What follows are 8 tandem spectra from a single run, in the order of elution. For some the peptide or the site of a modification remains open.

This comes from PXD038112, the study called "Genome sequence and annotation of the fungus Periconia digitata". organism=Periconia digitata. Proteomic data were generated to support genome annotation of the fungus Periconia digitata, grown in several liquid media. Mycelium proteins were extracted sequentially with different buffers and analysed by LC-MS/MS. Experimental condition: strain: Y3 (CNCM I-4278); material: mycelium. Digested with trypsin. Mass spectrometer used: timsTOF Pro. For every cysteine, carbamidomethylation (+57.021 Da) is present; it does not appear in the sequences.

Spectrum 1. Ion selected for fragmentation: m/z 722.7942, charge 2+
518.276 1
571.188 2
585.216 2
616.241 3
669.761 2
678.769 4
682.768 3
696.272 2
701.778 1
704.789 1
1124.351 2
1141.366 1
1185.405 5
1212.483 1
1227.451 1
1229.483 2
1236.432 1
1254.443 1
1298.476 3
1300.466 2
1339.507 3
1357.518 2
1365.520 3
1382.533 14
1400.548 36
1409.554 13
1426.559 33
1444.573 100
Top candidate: SQAGEGTATAEEIK and an iron(III) ion in place of three protons (+52.911 Da), position not fixed by the fragments, probability 40%
Explained peaks: 518.276 y4; 1185.405 b12; 1212.483 y12-17; 1229.483 y12; 1298.476 b13; 1357.518 y13; 1444.573 prec

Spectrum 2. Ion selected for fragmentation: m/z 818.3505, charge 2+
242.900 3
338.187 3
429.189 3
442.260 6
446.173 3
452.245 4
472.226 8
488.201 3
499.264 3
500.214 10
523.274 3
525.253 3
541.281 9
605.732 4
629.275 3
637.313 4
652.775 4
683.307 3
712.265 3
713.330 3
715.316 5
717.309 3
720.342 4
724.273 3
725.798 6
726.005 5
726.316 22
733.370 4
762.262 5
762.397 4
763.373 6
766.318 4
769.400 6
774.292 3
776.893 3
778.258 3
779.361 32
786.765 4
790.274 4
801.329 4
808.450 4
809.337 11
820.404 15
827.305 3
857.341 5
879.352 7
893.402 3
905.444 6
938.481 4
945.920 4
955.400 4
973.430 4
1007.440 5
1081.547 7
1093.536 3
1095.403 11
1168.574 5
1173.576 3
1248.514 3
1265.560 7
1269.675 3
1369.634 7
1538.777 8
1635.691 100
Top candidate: NAWGAENNPAASDYR, probability 55%
Explained peaks: 338.187 y2; 429.189 b4; 472.226 a5; 500.214 b5; 629.275 b6; 717.309 y13-17^2+; 779.361 y7; 809.337 prec-18^2+; 857.341 b8; 893.402 y8; 1007.440 y9; 1635.691 prec

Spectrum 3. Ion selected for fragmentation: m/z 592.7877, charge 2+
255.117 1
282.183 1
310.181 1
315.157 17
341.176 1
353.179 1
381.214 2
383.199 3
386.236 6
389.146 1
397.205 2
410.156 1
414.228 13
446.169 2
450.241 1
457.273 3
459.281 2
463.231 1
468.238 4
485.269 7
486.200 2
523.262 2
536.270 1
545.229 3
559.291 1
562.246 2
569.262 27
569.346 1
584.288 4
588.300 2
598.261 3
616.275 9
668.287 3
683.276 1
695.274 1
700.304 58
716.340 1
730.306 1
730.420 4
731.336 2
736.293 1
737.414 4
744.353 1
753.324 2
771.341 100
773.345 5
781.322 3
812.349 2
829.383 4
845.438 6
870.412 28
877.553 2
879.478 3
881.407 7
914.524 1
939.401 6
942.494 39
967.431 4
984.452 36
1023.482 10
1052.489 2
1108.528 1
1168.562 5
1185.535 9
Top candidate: SLNVAMGEQVH, probability 99%
Protein: Cyanide hydratase (PDIGIT_LOCUS6106, A0A9W4UBP4) | Location: 173-183 | Peptide ends: one end was not made by the enzyme
Explained peaks: 383.199 y3; 386.236 a4; 389.146 int. AMGE; 397.205 b4-17; 414.228 b4; 446.169 int. MGEQ; 457.273 a5; 468.238 b5-17; 485.269 b5; 569.262 y5; 683.276 y6-17; 700.304 y6; 753.324 y7-18; 771.341 y7; 870.412 y8; 967.431 y9-17; 984.452 y9

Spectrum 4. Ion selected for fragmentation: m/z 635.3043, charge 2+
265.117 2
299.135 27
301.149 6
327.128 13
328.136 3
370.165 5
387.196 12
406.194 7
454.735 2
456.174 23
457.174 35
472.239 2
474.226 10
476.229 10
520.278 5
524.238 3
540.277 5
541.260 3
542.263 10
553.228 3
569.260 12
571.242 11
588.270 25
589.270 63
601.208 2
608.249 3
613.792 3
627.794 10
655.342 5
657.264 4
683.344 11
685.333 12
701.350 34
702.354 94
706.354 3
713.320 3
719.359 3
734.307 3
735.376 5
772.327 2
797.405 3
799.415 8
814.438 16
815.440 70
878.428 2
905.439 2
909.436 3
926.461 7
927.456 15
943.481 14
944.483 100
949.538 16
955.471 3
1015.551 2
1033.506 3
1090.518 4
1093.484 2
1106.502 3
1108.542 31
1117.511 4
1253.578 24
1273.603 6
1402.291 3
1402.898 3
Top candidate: YYEILNSPDR, probability 99%
Protein: 14-3-3 domain-containing protein (PDIGIT_LOCUS14638, A0A9W4UV05) | Location: 306-315 | Peptide ends: one end was not made by the enzyme
Explained peaks: 299.135 a2; 327.128 b2; 370.165 y3-17; 387.196 y3; 406.194 int. YEI; 456.174 b3; 472.239 y8^2+; 474.226 y4; 541.260 a4; 569.260 b4; 571.242 y5-17; 588.270 y5; 683.344 y6-18; 701.350 y6; 797.405 y7-17; 814.438 y7; 926.461 y8-17; 943.481 y8

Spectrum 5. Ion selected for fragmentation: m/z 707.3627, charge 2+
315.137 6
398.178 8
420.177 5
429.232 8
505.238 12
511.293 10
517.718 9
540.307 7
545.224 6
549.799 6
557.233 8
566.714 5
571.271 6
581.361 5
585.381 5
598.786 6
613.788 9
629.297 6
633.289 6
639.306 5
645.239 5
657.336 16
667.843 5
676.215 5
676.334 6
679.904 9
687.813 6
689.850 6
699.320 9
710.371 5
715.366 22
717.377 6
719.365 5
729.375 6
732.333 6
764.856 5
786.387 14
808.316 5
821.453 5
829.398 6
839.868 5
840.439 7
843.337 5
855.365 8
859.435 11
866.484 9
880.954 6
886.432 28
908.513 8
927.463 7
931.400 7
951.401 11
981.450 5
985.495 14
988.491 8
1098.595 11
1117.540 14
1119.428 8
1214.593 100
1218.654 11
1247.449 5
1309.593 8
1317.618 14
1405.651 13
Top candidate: DSILVGNPAEVSGR, probability 80%
Explained peaks: 429.232 b4; 549.799 y11^2+; 715.366 y7; 829.398 y8; 886.432 y9; 985.495 y10; 1098.595 y11

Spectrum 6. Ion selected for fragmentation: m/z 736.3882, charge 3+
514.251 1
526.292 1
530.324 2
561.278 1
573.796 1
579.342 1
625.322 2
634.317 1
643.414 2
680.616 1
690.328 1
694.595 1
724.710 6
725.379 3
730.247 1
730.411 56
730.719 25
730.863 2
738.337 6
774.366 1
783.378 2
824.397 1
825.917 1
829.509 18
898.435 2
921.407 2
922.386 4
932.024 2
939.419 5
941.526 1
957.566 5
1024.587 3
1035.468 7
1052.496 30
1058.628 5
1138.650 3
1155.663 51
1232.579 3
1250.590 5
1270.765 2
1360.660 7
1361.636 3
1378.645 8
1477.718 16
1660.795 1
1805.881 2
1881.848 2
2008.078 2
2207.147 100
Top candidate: QAEAVHTSDIPTQVSLQAAIK, probability 99%
Protein: Superoxide dismutase (PDIGIT_LOCUS9213, A0A9W4UK25) | Location: 81-101 | Peptide ends: one end was not made by the enzyme
Explained peaks: 530.324 y5; 643.414 y6; 730.719 prec-17^3+; 730.863 b14-17^2+; 774.366 b15-17^2+; 824.397 b8; 829.509 y8; 921.407 b9-18; 922.386 b9-17; 939.419 b9; 957.566 y9; 1035.468 b10-17; 1052.496 b10; 1058.628 y10; 1138.650 y11-17; 1155.663 y11; 1232.579 b12-18; 1250.590 b12; 1360.660 b13-18; 1361.636 b13-17; 1378.645 b13; 1477.718 b14; 1660.795 b16-17; 1805.881 b17; 2008.078 y19; 2207.147 prec

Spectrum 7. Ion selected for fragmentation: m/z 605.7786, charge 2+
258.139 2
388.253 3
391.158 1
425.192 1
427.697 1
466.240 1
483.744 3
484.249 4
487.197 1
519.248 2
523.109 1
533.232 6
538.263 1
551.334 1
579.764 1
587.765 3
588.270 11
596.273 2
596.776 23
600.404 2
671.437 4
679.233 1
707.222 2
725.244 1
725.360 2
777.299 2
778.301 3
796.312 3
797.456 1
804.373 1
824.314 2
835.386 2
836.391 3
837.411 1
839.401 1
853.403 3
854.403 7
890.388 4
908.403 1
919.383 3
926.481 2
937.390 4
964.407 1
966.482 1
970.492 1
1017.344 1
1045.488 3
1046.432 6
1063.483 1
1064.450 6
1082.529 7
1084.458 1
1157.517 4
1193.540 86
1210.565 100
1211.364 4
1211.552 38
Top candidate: EDLEALVIQK with an iron(III) ion in place of three protons (+52.911 Da); the site is not settled, probability 40%
Explained peaks: 388.253 y3; 483.744 y8^2+; 596.776 prec-18^2+; 600.404 y5; 671.437 y6; 835.386 y7-18; 853.403 y7; 966.482 y8; 1046.432 b9-18; 1063.483 y9-18; 1064.450 b9

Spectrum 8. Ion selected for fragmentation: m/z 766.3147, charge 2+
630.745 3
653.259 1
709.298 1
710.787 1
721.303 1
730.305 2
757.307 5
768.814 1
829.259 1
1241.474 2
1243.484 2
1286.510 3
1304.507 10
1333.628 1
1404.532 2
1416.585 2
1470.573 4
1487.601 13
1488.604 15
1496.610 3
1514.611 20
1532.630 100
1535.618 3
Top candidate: DIPTFSDAASIADR with an iron(III) ion in place of three protons (+52.911 Da) (unlocalised), probability 40%
Explained peaks: 757.307 prec-18^2+; 829.259 b7; 1286.510 y12-17; 1416.585 y13